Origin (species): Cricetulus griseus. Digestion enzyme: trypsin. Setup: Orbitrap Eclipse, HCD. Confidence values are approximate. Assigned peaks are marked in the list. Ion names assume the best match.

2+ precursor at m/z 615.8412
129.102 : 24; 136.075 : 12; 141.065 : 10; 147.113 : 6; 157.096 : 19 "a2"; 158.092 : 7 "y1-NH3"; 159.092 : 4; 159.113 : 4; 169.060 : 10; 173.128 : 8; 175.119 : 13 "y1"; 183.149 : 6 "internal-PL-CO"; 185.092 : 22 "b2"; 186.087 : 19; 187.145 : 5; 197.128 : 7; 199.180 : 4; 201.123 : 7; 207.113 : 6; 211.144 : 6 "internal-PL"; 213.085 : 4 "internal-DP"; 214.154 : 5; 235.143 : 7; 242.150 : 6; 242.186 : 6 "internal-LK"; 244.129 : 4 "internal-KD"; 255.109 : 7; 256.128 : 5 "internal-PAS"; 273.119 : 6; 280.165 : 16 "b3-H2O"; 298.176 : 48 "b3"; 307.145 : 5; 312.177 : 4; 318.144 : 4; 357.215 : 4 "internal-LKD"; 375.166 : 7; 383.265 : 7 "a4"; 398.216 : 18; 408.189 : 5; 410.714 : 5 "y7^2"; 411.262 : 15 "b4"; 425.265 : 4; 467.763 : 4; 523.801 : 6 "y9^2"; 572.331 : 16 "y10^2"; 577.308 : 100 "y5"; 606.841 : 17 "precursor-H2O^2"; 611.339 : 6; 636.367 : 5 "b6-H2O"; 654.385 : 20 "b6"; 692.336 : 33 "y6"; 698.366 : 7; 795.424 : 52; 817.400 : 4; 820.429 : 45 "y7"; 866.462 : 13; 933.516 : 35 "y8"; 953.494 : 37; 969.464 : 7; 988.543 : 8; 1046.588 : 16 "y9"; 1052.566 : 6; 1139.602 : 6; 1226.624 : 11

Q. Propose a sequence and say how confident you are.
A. SPLLKDPASFR
How sure: almost certain, 99%